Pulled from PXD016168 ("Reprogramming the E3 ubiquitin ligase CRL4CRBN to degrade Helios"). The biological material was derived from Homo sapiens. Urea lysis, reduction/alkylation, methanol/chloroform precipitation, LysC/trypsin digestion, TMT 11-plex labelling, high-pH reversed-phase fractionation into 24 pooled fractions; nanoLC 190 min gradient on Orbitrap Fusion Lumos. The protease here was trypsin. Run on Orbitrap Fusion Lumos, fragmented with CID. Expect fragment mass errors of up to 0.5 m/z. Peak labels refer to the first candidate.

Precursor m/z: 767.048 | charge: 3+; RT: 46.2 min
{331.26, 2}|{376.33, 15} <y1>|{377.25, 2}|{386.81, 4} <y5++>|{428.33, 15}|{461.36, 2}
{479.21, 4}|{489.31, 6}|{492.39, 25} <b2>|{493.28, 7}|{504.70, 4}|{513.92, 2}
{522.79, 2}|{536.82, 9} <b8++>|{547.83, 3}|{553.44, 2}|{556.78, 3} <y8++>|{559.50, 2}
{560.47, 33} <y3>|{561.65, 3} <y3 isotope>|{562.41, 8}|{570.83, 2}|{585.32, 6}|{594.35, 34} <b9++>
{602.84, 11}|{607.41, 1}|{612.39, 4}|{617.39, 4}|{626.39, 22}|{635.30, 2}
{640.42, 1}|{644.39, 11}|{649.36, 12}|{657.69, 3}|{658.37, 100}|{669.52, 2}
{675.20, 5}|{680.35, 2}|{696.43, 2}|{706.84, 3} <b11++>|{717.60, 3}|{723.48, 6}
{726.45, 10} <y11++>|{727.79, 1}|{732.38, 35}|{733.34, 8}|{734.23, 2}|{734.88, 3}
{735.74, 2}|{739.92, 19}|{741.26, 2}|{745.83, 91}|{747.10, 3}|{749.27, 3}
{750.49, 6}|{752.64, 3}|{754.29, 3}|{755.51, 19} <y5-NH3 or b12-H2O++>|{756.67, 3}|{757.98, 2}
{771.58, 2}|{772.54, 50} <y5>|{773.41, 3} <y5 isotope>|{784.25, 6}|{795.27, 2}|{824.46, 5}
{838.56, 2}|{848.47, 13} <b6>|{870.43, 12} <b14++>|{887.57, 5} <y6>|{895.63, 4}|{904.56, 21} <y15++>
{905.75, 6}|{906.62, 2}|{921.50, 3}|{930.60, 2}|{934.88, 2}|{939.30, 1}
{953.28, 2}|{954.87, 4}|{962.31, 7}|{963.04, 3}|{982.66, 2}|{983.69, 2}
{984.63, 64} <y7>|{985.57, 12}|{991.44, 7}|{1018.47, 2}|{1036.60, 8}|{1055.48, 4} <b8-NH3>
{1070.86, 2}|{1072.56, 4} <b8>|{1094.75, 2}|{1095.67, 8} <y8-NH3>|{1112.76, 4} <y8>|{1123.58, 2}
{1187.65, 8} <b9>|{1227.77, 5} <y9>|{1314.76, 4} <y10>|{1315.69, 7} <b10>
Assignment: [+229.1629]-M[+15.9949]N[+0.9840]GALDHSDQPDPDAIK[+229.1629]
Conf.: highly likely
Next best: none in contention
Chemical formula: C91[13C]8H157N23[15N]2O35S | Calculated monoisotopic mass: 2298.1204 Da | Bond coverage: 10 of 16 | Organism: Homo sapiens | Observed mass: 2298.122 Da | Order not fixed by the main ion series: M1-N2, G3-D6, P13-D14, A15-I16